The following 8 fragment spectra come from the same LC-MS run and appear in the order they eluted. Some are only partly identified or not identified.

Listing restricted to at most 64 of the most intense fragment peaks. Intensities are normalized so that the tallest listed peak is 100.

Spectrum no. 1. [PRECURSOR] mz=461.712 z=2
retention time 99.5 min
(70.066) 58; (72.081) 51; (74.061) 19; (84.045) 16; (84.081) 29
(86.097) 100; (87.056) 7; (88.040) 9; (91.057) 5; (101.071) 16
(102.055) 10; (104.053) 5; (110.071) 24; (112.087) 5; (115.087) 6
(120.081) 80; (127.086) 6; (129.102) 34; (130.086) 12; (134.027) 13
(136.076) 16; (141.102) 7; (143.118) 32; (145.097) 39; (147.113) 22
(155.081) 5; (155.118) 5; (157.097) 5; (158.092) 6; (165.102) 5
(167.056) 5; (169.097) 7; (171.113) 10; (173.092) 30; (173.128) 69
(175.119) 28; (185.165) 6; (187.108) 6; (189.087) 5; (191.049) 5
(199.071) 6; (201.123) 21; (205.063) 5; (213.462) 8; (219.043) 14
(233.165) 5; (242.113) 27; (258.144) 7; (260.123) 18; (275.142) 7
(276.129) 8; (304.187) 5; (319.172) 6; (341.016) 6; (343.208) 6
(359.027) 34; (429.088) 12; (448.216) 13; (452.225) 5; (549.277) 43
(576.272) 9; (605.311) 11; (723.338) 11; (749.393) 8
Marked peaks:
y1: 147.11
y5: 605.31
b2: 219.04
y1-H2O: 129.10
y1-NH3: 130.09
y2-H2O: 258.14
a1: 134.03
a2: 191.05
imm(V): 72.08
imm(E-H2O): 84.05
imm(K-NH3): 84.08
imm(L/I): 86.10
imm(E): 102.06
Leading candidate: C(+58.01)GVSELEK (fairly high, 90%)
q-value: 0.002

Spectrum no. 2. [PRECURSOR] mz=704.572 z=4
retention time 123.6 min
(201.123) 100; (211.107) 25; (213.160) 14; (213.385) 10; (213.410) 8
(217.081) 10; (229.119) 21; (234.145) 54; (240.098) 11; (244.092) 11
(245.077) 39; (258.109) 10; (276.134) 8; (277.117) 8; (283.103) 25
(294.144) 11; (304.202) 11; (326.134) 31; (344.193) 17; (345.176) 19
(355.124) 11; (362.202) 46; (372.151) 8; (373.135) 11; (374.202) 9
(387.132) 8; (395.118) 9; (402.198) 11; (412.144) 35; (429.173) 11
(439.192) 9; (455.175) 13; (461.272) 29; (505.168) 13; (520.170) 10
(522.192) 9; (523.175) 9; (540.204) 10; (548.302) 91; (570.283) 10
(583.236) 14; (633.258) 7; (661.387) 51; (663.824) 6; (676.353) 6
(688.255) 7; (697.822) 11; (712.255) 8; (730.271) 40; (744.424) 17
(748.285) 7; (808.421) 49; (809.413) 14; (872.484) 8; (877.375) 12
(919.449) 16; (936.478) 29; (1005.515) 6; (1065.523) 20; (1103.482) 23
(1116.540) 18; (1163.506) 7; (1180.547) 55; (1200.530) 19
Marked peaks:
y7: 877.38
y7²⁺: 439.19
y9: 1103.48
y10: 1200.53
y12²⁺: 697.82
b2: 213.16
Leading candidate: VIQWC(+58.01)THHKDDPPPPEDDENKEK (low, 60%)
Probable co-eluting peptide: EVDEQM(+15.99)LSVQSK/2 at m/z 704.84, with b2 229.12, y2 234.15, y3 362.20, y4 461.27, y5 548.30, y6 661.39, y7 808.42, y8 936.48, y9 1065.52, y10 1180.55

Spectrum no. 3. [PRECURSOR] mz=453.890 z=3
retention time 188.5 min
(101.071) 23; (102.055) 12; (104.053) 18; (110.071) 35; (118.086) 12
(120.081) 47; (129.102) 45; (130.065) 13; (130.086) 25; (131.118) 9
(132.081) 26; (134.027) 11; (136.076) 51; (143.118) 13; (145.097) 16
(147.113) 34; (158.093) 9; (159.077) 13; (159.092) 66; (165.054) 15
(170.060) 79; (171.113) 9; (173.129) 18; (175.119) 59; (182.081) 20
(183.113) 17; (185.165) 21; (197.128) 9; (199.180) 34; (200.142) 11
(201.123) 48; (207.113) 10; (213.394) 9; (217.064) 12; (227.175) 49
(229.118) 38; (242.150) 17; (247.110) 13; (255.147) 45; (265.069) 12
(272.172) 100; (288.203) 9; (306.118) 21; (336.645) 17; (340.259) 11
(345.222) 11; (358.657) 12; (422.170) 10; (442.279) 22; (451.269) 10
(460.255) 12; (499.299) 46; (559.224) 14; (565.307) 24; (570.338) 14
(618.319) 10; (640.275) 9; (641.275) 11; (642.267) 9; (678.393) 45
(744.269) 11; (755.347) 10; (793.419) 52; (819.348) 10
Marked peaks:
y1: 147.11
y3: 422.17
y4: 559.22
y6: 819.35
y1-H2O: 129.10
y1-NH3: 130.09
y5-CH4SO: 642.27
y6-CH4SO: 755.35
a2: 272.17
imm(Q): 101.07
imm(M): 104.05
imm(H): 110.07
imm(W): 159.09
Leading candidate: WILQLM(+15.99)HNC(+58.01)K (fairly high, 90%)
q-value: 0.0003
Species: Callithrix jacchus

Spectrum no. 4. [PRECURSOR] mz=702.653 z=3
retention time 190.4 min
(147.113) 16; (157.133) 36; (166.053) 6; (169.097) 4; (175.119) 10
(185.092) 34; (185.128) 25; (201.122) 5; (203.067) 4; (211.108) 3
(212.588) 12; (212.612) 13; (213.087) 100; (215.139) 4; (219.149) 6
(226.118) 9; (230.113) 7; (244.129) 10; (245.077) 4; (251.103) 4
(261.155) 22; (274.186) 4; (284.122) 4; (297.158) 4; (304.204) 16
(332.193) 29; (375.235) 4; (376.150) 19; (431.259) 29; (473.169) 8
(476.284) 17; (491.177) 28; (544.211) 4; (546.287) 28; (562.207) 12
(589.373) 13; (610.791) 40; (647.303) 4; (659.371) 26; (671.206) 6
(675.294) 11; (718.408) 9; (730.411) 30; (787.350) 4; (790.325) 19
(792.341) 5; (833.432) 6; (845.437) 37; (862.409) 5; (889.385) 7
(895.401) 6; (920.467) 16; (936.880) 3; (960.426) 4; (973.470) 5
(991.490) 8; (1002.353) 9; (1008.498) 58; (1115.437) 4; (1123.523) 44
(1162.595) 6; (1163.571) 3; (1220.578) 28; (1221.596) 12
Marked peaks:
y1: 175.12
y2: 274.19
y3: 375.24
y4: 476.28
y5: 589.37
y6: 718.41
y7: 833.43
y8: 920.47
y9: 991.49
b5: 671.21
b8: 1002.35
b9: 1115.44
Leading candidate: C(+58.01)NEEHPAYLASDEITTVR (fairly high, 90%)
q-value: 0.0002
Species: Callithrix jacchus
Probable co-eluting peptide: LAPDYDALDVANK/2 at m/z 702.85, with y1 147.11, b2 185.13, y2 261.16, y3 332.19, y4 431.26, y5 546.29, y6 659.37, b6 675.29, y7 730.41, y8 845.44, y9 1008.50, y10 1123.52, y11 1220.58

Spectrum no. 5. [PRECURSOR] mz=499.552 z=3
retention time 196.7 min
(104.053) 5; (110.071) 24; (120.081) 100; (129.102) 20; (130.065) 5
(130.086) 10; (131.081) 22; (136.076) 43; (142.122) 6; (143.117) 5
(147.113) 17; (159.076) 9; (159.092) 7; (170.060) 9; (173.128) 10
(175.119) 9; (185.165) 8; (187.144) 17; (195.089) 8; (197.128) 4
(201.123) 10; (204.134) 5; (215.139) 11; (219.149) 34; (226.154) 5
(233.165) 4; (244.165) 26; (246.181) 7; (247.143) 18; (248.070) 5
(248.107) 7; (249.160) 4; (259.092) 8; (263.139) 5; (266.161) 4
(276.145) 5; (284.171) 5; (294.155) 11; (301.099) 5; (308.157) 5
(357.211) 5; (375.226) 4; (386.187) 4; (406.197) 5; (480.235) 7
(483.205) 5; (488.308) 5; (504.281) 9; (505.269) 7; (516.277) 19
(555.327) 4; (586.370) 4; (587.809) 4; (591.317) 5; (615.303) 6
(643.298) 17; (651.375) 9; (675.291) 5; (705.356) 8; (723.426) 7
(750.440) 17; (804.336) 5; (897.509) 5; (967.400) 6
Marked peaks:
y1: 147.11
y2: 284.17
y5: 675.29
y6: 804.34
y7: 967.40
b2: 159.08
y1-H2O: 129.10
y1-NH3: 130.09
y2-H2O: 266.16
a2: 131.08
internal EIY: 406.20
imm(M): 104.05
imm(H): 110.07
imm(Y): 136.08
Leading candidate: SAEEIYEEMMHK (high, 99%)
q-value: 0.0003
Species: Callithrix jacchus

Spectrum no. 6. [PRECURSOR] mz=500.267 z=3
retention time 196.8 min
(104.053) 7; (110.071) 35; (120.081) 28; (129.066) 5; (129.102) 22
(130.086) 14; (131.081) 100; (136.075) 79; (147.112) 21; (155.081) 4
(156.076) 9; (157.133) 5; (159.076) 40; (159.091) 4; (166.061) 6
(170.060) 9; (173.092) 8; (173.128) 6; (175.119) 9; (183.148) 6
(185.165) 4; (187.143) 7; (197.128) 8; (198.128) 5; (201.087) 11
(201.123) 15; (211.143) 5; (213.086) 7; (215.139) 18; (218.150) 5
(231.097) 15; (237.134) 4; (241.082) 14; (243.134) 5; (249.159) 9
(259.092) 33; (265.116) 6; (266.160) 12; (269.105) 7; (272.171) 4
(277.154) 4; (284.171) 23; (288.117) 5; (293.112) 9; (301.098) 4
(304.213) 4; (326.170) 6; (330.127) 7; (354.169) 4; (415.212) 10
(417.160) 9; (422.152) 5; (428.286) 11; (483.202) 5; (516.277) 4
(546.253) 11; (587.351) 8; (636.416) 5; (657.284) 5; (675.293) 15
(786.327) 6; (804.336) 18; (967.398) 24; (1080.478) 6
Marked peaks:
y1: 147.11
y2: 218.15
y4: 428.29
b2: 237.13
y1-H2O: 129.10
y1-NH3: 130.09
y2-NH3: 201.12
imm(H): 110.07
imm(F): 120.08
imm(Y): 136.08
Leading candidate: VHC(+58.01)FHYLIPLAK (fairly high, 90%)
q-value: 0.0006
Probable co-eluting peptide: SAEEIYEEMMHK/3 at m/z 499.55, with b2 159.08, y2 284.17, b3 288.12, y3 415.21, b4 417.16, y4 546.25, y5 675.29, y6 804.34, y7 967.40, y8 1080.48

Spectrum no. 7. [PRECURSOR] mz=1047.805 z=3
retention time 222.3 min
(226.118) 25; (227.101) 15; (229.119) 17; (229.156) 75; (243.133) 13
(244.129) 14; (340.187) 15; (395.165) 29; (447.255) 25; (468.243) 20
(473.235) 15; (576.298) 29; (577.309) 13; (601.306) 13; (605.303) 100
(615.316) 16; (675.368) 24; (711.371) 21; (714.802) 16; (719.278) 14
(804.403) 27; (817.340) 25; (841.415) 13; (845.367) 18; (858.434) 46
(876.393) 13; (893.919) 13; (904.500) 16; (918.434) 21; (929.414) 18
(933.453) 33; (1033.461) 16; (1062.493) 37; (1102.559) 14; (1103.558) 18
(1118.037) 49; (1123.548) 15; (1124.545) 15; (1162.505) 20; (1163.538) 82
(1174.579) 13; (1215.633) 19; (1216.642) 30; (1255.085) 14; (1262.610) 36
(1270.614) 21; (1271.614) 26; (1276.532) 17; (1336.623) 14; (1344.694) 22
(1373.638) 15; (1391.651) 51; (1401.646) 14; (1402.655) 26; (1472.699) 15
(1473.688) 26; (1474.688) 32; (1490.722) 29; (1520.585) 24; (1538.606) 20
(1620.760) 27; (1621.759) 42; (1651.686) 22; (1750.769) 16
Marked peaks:
y4: 447.26
y5: 576.30
y6: 675.37
y7: 804.40
y8: 933.45
y9: 1062.49
y10: 1163.54
y11: 1262.61
y12: 1391.65
y13: 1490.72
b4: 395.17
b6: 605.30
b9: 918.43
b10: 1033.46
b11: 1162.51
b12: 1276.53
b13²⁺: 719.28
b14: 1538.61
b15: 1651.69
b16: 1750.77
y2-NH3: 229.16
y12-H2O: 1373.64
y13-H2O: 1472.70
y13-NH3: 1473.69
b14-H2O: 1520.59
b15-H2O²⁺: 817.34
a6: 577.31
internal EP: 227.10
internal VE: 229.12
internal EPL: 340.19
y13-NH3 13C: 1474.69
Leading candidate: HGAEPLPSEDENC(+58.01)TLVEVTEEEVENSVK (high, 99%)
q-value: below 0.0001

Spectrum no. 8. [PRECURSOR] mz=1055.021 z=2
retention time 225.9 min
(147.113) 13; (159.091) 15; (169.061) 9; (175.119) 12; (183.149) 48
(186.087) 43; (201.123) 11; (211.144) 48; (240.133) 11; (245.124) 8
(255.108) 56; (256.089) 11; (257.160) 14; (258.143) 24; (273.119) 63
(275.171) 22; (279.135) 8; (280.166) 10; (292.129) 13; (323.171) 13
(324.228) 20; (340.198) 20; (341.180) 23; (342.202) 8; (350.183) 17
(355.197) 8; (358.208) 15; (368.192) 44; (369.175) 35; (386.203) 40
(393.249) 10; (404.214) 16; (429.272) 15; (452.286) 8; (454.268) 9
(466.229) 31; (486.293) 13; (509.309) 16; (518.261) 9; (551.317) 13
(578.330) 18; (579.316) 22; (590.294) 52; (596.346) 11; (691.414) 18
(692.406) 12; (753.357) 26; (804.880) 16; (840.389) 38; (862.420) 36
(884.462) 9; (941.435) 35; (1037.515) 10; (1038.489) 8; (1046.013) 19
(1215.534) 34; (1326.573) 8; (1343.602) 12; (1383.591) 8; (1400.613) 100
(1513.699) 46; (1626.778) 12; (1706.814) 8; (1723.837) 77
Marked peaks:
y1: 147.11
y2: 275.17
y3: 404.21
y4: 590.29
y5: 753.36
y6: 840.39
y7: 941.44
y9: 1215.53
y10: 1343.60
y11: 1400.61
y12: 1513.70
y13: 1626.78
y14: 1723.84
y14²⁺: 862.42
b2: 186.09
b3: 273.12
b4: 386.20
b6: 596.35
y2-H2O: 257.16
y2-NH3: 258.14
y10-NH3: 1326.57
y11-NH3: 1383.59
y14-NH3: 1706.81
b2-NH3: 169.06
b3-H2O: 255.11
b4-H2O: 368.19
b4-NH3: 369.18
b5-NH3: 466.23
b6-H2O: 578.33
b6-NH3: 579.32
b7-H2O: 691.41
b10-H2O: 1037.52
b10-NH3: 1038.49
a3: 245.12
a4: 358.21
parent-H2O²⁺: 1046.01
internal LP-CO: 183.15
internal SL: 201.12
internal LP: 211.14
internal LPL: 324.23
internal GSLP: 355.20
internal PLLGQ: 509.31
imm(W): 159.09
Leading candidate: QGSLPLLGQC(+58.01)LTSYWEQK (high, 99%)
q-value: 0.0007

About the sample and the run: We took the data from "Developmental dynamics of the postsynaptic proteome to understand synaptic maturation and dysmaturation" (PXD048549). Organisms in this study: Callithrix jacchus and Mus musculus. Sample conditions: health: normal; time: adult; extract: postsynaptic density fraction. Protein digestion was performed with trypsin. Run on Q Exactive HF-X, fragmented with HCD.